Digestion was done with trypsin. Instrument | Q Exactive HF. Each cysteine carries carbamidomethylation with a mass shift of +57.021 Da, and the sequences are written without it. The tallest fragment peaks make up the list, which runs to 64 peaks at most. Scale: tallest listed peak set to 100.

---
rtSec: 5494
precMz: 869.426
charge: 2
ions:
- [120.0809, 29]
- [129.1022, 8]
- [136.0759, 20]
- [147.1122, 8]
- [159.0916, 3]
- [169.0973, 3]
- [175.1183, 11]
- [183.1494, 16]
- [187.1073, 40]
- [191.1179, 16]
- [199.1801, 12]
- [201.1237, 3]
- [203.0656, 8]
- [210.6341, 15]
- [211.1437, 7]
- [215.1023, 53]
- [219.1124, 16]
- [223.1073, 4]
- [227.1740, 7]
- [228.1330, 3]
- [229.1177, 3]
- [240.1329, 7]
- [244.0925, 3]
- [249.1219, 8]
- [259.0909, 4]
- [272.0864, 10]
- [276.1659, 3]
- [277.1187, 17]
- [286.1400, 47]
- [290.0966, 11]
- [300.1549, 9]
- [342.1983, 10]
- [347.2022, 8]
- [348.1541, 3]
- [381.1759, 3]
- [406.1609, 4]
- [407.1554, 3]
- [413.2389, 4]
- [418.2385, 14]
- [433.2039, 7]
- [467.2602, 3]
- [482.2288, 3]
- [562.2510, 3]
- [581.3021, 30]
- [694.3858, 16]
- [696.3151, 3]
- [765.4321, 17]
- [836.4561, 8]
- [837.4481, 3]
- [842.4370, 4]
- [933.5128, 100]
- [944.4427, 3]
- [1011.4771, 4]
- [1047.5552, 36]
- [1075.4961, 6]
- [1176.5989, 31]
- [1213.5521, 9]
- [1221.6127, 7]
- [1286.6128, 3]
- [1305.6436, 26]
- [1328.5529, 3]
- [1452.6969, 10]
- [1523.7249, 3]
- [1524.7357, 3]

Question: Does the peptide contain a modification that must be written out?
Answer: No modification to report.

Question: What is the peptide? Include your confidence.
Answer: DVAFEENPAAIYAATR
Confidence in the match: very high

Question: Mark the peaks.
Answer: y1 175.12, y2 276.17, y3 347.20, y4 418.24, y5 581.30, y6 694.39, y8 836.46, y9 933.51, y9^2+ 467.26, y10 1047.56, y11 1176.60, y12 1305.64, y13 1452.70, b2 215.10, b3 286.14, b4 433.20, b5 562.25, a2 187.11, int. PA 169.10, int. AF-CO 191.12, int. AF 219.11, int. PAA 240.13, int. EN 244.09, int. FE-CO 249.12, int. EE 259.09, int. FE 277.12, int. AFE 348.15, int. FEE 406.16, imm. F 120.08, imm. Y 136.08, y8 M+1 837.45

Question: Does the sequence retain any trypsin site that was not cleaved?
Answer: No.

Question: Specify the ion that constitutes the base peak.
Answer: What appears at m/z 933.5128 is y9, namely the last 9 residues (PAAIYAATR), charge 1+.

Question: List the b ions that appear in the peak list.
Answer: b2, b3, b4 and b5.

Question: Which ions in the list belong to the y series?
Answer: y1, y2, y3, y4, y5, y6, y8, y9, y10, y11, y12 and y13.